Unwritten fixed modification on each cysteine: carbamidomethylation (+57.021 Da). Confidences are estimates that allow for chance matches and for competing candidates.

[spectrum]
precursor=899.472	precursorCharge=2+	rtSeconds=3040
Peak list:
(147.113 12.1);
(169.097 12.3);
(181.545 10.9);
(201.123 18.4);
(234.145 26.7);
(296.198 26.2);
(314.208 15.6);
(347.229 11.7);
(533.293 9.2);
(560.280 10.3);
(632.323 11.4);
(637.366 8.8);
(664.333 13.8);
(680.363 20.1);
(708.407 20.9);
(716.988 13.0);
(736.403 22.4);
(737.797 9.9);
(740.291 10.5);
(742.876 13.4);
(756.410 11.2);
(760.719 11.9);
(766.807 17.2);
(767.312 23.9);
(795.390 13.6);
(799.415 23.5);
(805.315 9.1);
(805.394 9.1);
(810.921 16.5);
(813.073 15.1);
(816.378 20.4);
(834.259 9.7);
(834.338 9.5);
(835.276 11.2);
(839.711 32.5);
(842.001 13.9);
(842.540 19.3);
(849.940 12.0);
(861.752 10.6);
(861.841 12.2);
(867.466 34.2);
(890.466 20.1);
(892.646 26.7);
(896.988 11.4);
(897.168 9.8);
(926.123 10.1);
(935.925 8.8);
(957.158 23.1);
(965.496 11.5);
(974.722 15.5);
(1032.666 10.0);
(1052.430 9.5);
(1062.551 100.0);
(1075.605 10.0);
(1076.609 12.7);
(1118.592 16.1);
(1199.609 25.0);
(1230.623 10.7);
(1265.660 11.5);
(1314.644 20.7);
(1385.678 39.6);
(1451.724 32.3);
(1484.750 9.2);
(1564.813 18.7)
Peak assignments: 147.113 y(1) +K, 234.145 y(2) +S, 347.229 y(3) +L, 533.293 y(5) +GE, 680.363 y(6) +F, 795.390 y(7) +D, 965.496 y(9) +GI, 1062.551 y(10) +P, 1199.609 y(11) +H, 1314.644 y(12) +D, 1385.678 y(13) +A, 1484.750 y(14) +V, 742.876 y(14)^2, 799.415 y(15)^2 +I, 849.940 y(16)^2 +T, 201.123 b(2) +VT, 314.208 b(3) +I, 736.403 b(7), 890.466 b(9) +PG, 1118.592 b(11) +ID, 1265.660 b(12) +F, 1451.724 b(14) +GE, 1564.813 b(15) +L, 296.198 b(3)-H2O, 708.407 a(7)
Best candidate: VTIVADHPGIDFGELSK
Chance of being right: 99%
Modified residues: none
Intensity explained: 50%
Protein match: HMG domain-containing protein 4 (HMGXB4, Q9UGU5)
Species: Homo sapiens
Residues whose order the peaks leave open: G13-E14

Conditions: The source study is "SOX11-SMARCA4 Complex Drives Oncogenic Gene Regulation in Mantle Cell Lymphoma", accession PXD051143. Origin (species): Homo sapiens. Sample conditions: strain: JVM2; material: nuclear protein extract; genotype: BioID2-SOX11 fusion; treatment: doxycycline 0.1 ug/mL and biotin 50 uM; time: 24 h; extract: streptavidin pull-down of biotinylated proteins. Protease used: trypsin. Mass spectrometer: Orbitrap Fusion Lumos. Fragmentation method: HCD.